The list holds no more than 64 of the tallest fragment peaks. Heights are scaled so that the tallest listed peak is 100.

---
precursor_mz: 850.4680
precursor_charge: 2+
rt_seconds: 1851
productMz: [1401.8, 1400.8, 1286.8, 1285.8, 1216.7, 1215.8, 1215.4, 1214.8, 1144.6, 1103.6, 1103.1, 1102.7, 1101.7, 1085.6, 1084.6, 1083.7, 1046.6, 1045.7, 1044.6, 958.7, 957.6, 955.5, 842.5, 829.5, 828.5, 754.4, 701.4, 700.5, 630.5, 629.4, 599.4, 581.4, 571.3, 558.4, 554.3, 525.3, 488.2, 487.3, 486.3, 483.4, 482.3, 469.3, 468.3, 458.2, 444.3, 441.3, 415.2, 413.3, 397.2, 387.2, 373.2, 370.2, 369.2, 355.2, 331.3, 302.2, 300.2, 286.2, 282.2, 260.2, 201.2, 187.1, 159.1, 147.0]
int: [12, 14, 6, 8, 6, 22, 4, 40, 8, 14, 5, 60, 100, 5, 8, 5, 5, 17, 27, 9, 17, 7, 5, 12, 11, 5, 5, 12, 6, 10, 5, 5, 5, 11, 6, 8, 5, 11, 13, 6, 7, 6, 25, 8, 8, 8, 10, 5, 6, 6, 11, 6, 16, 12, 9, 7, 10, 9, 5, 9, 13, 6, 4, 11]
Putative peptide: LSVDALGSEQAANLAIK
Reliability: 99%
PTMs: none
Backbone bonds with an ion: 15 of 16
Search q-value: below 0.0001
Protein's organism: Nitrosopumilus maritimus
Order taken from the database: L1-S2
Fragment matches:
m/z 147.0: y1+
m/z 201.2: b2+
m/z 260.2: y2+
m/z 282.2: b3-H2O+
m/z 300.2: b3+
m/z 331.3: y3+
m/z 387.2: a4+
m/z 397.2: b4-H2O+
m/z 415.2: b4+
m/z 444.3: y4+
m/z 458.2: a5+
m/z 468.3: b5-H2O+
m/z 469.3: b5-H2O+ isotope
m/z 486.3: b5+
m/z 558.4: y5+
m/z 571.3: a6+
m/z 581.4: b6-H2O+
m/z 599.4: b6+
m/z 629.4: y6+
m/z 700.5: y7+
m/z 701.4: y7+ isotope
m/z 828.5: y8+
m/z 957.6: y9+
m/z 958.7: y9+ isotope
m/z 1044.6: y10+
m/z 1045.7: y10+ isotope
m/z 1083.7: y11-H2O+
m/z 1084.6: y11-NH3+
m/z 1085.6: y11-NH3+ isotope
m/z 1101.7: y11+
m/z 1102.7: y11+ isotope
m/z 1214.8: y12+
m/z 1285.8: y13+
m/z 1286.8: y13+ isotope
m/z 1400.8: y14+
m/z 1401.8: y14+ isotope

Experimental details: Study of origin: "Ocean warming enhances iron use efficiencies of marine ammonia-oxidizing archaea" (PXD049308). This one is from Nitrosopumilus maritimus SCM1. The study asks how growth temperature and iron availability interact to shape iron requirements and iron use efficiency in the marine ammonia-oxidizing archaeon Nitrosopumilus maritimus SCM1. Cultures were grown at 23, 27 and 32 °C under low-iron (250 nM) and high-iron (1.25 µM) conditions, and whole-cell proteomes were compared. Conditions of this sample: strain: SCM1; material: whole cells; medium: trace metal clean medium with 1 mM ammonia. The peptides come from proteins digested with trypsin. Which instrument? Orbitrap Fusion. MS2 resolution: low (0.5 m/z tolerance).